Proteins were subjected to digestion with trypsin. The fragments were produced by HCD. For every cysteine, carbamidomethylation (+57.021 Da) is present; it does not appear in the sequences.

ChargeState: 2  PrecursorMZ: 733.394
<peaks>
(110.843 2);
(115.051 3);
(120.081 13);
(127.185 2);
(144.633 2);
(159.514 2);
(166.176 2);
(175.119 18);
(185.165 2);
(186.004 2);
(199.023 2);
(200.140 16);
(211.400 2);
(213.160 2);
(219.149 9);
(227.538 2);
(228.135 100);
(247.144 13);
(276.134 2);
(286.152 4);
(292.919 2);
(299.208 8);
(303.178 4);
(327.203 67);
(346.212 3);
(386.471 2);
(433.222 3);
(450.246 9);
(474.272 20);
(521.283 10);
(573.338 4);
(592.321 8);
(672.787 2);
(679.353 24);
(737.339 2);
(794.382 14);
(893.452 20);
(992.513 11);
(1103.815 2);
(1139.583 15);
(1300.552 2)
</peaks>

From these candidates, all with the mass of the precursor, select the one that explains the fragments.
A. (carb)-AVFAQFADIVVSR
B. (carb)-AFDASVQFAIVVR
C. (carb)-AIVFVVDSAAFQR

Answer: C
Matched fragment ions of the b and y series: 2 for A, 2 for B and 15 for C.

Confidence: secure
What each peak is: 115.051 b1 | 120.081 immonium F | 175.119 y1 | 185.165 internal IV-CO | 200.140 a2 | 213.160 internal IV | 219.149 internal VF-CO | 228.135 b2 | 247.144 internal VF | 276.134 internal FQ | 286.152 y2-NH3 | 299.208 a3 | 303.178 y2 | 327.203 b3 | 346.212 internal VFV | 433.222 y3-NH3 | 450.246 y3 | 474.272 b4 | 521.283 y4 | 573.338 b5 | 592.321 y5 | 679.353 y6 | 794.382 y7 | 893.452 y8 | 992.513 y9 | 1139.583 y10